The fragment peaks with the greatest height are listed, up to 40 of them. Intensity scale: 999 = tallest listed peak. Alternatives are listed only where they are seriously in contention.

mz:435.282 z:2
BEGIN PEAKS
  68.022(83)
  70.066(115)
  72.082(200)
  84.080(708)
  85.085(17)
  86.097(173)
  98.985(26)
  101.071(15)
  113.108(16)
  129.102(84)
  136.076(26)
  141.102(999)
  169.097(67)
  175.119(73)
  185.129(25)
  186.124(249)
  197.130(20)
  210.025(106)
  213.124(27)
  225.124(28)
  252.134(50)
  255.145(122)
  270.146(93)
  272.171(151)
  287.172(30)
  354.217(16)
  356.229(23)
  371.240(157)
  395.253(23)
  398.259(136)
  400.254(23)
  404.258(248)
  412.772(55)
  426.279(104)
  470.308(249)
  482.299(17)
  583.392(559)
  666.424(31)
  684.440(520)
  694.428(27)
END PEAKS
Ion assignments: y1 (175.119) | y2 (272.171) | y3 (371.240) | y4 (470.308) | y5 (583.392) | y6 (684.440) | b1 (186.124) | b2 (287.172) | b3 (400.254) | y2-NH3 (255.145) | y3-NH3 (354.217) | y6-H2O (666.424) | b2-NH3 (270.146) | b4-NH3 (482.299) | precursor-H2O++ (426.279) | internal VP (197.130) | P immonium (70.066) | V immonium (72.082) | K-NH3 immonium (84.080) | L/I immonium (86.097) | K-NH3 immonium isotope (85.085)
Suggested sequence: (+57.02)-KTLVVPR (50%) or K(+57.02)TLVVPR (35%)

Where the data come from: Taxon: Xenopus laevis. Protease: trypsin. The data come from Q Exactive.